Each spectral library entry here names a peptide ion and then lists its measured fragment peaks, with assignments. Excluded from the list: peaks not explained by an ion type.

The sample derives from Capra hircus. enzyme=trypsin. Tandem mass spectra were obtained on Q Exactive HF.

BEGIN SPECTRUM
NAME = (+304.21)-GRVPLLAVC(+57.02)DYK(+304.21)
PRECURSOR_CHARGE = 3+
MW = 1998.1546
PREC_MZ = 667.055
133.04;12[imm(C(cam))] 136.08;24[imm(Y)] 259.67;12[b2++] 349.22;7[b4-NH3++]
357.73;17[b4++] 414.27;37[b5++] 451.31;100[y1+] 470.82;47[b6++]
501.30;10[b2-NH3+] 506.33;45[b7++] 518.33;8[b2+] 555.87;10[b8++]
600.37;23[b3-NH3+] 614.38;20[y2+] 693.40;16[b10++] 729.41;7[y3+]
799.55;11[a5+] 810.52;12[b5-NH3+] 827.54;22[b5+] 889.43;7[y4+]
940.63;15[b6+] 983.66;16[a7+] 1011.66;24[b7+] 1385.79;8[b10+]
END SPECTRUM
ID confidence: confident, 99%

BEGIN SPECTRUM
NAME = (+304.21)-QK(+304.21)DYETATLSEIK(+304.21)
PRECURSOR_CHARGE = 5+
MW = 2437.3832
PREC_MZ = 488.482
101.07;14[imm(Q)] 102.05;41[imm(E)] 136.08;51[imm(Y)] 155.08;5[internal TA-H2O]
173.09;8[internal TA] 189.09;9[internal SE-CO] 217.08;13[internal SE] 282.70;7[y2++]
305.21;22[cleaved tag] 451.31;100[y1+] 482.28;5[b3-NH3++] 490.80;99[b3++]
548.33;10[internal K(+304.21)D] 564.40;20[y2+] 572.33;23[b4++] 636.85;32[b5++]
678.37;18[b6-H2O++] 687.37;14[b6++] 713.89;8[b7-H2O++] 722.89;9[b7++]
764.41;20[b8-H2O++] 780.47;10[y4+]
END SPECTRUM
ID confidence: confident, 99%

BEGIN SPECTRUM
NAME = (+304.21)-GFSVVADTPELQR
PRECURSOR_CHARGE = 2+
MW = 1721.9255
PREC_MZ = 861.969
112.09;5[imm(R-NH3)] 158.09;4[y1-NH3+] 175.12;42[y1+] 199.11;6[internal TP]
227.10;17[internal PE] 242.15;6[internal LQ] 286.15;11[y2-NH3+] 303.18;7[y2+]
328.15;5[internal TPE] 340.19;9[internal PEL] 362.23;46[b1+] 399.24;7[y3-NH3+]
416.26;24[y3+] 468.24;6[internal PELQ] 481.30;25[a2+] 509.30;20[b2+]
568.34;9[a3+] 578.32;15[b3-H2O+] 596.33;29[b3+] 625.33;15[y5-NH3+]
642.36;23[y5+] 667.40;10[a4+] 677.39;9[b4-H2O+] 695.40;24[b4+]
725.39;6[y6-H2O+] 726.38;7[y6-NH3+] 743.40;100[y6+] 794.47;18[b5+]
858.43;9[y7+] 865.50;7[b6+] 929.47;18[y8+] 980.53;19[b7+]
1028.54;20[y9+] 1081.58;5[b8+] 1127.61;9[y10+] 1214.64;19[y11+]
1361.71;12[y12+]
END SPECTRUM
ID confidence: confident, 99%

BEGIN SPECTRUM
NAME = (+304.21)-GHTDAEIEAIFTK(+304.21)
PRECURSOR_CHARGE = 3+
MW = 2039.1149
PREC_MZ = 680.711
102.06;20[imm(E)] 110.07;27[imm(H)] 201.09;11[internal AE] 243.13;6[internal EI]
250.15;6[b2++] 300.67;6[b3++] 305.21;17[cleaved tag] 349.18;6[b4-H2O++]
358.19;61[b4++] 362.23;12[b1+] 384.70;8[b5-H2O++] 393.70;47[b5++]
449.22;6[b6-H2O++] 451.31;41[y1+] 458.23;100[b6++] 499.29;13[b2+]
514.77;18[b7++] 552.36;26[y2+] 579.29;23[b8++] 614.80;6[b9++]
699.43;21[y3+] 715.36;14[b4+] 915.44;32[b6+] 1157.57;7[b8+]
END SPECTRUM
ID confidence: confident, 99%

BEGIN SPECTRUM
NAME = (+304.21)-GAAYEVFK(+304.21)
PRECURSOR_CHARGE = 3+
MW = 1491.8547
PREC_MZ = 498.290
102.05;38[imm(E)] 136.08;100[imm(Y)] 299.69;4[y2++] 305.21;9[cleaved tag]
362.23;22[b1+] 405.27;15[a2+] 433.27;53[b2+] 451.31;59[y1+]
476.31;18[a3+] 504.30;94[b3+] 598.38;35[y2+] 639.38;17[a4+]
667.37;36[b4+] 697.45;7[y3+] 768.42;11[a5+] 796.41;42[b5+]
END SPECTRUM
ID confidence: confident, 99%